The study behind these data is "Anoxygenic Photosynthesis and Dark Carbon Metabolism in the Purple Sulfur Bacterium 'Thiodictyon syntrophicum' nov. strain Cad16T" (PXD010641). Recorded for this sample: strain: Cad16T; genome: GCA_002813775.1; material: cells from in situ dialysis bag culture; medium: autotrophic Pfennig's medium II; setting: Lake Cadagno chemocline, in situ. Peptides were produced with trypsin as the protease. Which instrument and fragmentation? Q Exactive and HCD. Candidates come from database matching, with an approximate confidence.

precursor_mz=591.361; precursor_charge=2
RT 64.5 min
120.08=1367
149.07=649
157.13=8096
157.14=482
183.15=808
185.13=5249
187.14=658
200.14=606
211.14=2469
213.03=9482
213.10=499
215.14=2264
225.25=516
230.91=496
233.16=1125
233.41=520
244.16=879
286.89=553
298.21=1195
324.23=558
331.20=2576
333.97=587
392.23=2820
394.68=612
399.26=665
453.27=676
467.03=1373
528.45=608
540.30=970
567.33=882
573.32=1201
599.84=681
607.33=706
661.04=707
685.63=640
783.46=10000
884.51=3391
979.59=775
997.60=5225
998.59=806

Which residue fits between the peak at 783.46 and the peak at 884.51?
Observed 101.05, residue mass 101.05, matched to threonine (T).

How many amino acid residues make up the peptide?
The peptide has 11 residues.

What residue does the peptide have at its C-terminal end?
Lysine (K).

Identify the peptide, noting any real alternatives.
AILTPLIESPK, probability 0.99

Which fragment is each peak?
244.16 [y(2)], 331.20 [y(3)], 573.32 [y(5)], 783.46 [y(7)], 392.23 [y(7)(2+)], 884.51 [y(8)], 997.60 [y(9)], 185.13 [b(2)], 298.21 [b(3)], 399.26 [b(4)], 979.59 [y(9)-18], 157.13 [a(2)], 183.15 [int. PL-28], 187.14 [int. LT-28], 211.14 [int. PL], 215.14 [int. LT], 324.23 [int. PLI], 453.27 [int. PLIE], 540.30 [int. PLIES]

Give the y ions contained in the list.
y2, y3, y5, y7, y8 and y9.